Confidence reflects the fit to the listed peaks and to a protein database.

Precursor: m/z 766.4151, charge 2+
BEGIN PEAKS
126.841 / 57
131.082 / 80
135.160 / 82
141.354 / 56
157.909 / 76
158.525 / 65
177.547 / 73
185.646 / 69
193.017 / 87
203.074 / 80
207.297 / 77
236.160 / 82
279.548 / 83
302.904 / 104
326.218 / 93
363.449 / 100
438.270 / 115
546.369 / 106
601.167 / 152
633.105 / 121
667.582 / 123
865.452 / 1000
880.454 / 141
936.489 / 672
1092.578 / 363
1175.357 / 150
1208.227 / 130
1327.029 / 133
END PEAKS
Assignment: SAAPLGVAPAAAPDAPR, probability 0.60
Peak identities:
865.452  y9
936.489  y10
1092.578  y12
438.270  internal PLGVA
131.082  a2

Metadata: Material from Candidatus Thiodictyon syntrophicum str. Cad16 was analysed. Sample conditions: strain: Cad16T; genome: GCA_002813775.1; material: cells from in situ dialysis bag culture; medium: autotrophic Pfennig's medium II; setting: Lake Cadagno chemocline, in situ. The enzyme used for digestion was trypsin. Instrument: Q Exactive (fragmentation by HCD).